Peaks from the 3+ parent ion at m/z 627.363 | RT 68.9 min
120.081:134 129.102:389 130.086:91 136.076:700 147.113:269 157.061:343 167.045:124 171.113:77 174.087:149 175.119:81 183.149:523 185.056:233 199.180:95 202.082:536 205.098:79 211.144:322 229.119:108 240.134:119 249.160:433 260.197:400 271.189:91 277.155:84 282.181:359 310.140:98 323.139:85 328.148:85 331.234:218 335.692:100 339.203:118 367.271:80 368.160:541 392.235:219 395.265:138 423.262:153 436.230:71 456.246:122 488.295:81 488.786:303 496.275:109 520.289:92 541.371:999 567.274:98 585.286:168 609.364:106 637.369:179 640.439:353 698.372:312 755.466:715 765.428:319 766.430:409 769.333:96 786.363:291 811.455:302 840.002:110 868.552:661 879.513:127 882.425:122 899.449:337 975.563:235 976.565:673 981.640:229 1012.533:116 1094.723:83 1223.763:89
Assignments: y1 +K 147.113; y2 +L 260.197; y3 +A 331.234; y5 +PL 541.371; y5++ 271.189; y6 +V 640.439; y7 +D 755.466; y8 +I 868.552; y9 +I 981.640; y10 +I 1094.723; y11 +E 1223.763; y15++ 840.002; b2 +SN 202.082; b7 786.363; b8 +I 899.449; b9 +I 1012.533; y1-H2O 129.102; y1-NH3 130.086; b2-NH3 185.056; b7-NH3 769.333; b8-NH3 882.425; b14-H2O++ 766.430; a2 174.087; internal PL-CO 183.149; internal PL 211.144; internal ID 229.119; internal PLA 282.181; internal PTE-H2O 310.140; internal PTE 328.148; internal PLAL 395.265; internal PTEK 456.246; internal PTEKE 585.286; internal PTEKEI 698.372
First choice: SNPTEKEIIIDVPLALK 80% / SNPTEKEIILDVPLALK 20%
I/L variants: identical fragment masses.
Neutral mass: 1879.067 Da

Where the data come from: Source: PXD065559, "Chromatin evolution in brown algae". Conditions of this sample: organism: Undaria pinnatifida; medium: Provasoli enriched seawater; extract: acid-extracted histones, in-gel trypsin digest; method: Orbitrap Astral, data-dependent acquisition. The proteins underwent trypsin digestion. MS/MS fragmentation: HCD.